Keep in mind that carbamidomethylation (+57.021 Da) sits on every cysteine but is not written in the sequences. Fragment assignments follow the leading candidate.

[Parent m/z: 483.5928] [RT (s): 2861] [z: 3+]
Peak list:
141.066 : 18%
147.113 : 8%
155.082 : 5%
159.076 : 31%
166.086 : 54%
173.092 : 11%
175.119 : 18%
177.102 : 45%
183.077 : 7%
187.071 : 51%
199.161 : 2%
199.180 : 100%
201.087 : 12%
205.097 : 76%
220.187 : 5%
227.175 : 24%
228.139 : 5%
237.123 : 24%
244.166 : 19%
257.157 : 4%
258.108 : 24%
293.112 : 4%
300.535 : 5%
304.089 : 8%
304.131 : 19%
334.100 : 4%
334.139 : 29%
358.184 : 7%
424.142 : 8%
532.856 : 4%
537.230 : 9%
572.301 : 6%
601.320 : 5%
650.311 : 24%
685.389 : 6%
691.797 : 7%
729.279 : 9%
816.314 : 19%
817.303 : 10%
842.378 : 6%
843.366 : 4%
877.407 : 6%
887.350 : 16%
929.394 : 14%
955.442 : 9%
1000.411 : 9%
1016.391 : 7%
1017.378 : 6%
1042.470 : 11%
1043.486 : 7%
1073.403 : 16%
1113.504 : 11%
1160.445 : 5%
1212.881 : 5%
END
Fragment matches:
ion	m/z
y1	147.113
y2	244.166
b5	572.301
y5	601.320
b6	685.389
Candidate: KQSLDIYELDPK
Probability correct: 90%
Competing matches: nothing close
Monoisotopic mass: 1447.7559 Da; Matched intensity: 5%; Bonds covered: 5 of 11; Source protein: Acid ceramidase (ASAH1, Q17QB3); Residues the ladder does not order: K1-D5, E8-D10

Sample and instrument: The sample comes from Bos taurus. Sample details: material: anterior pituitary; time: 21 weeks of age. The enzyme used for digestion was trypsin. For these measurements the instrument was Q Exactive HF and fragmentation was done by HCD.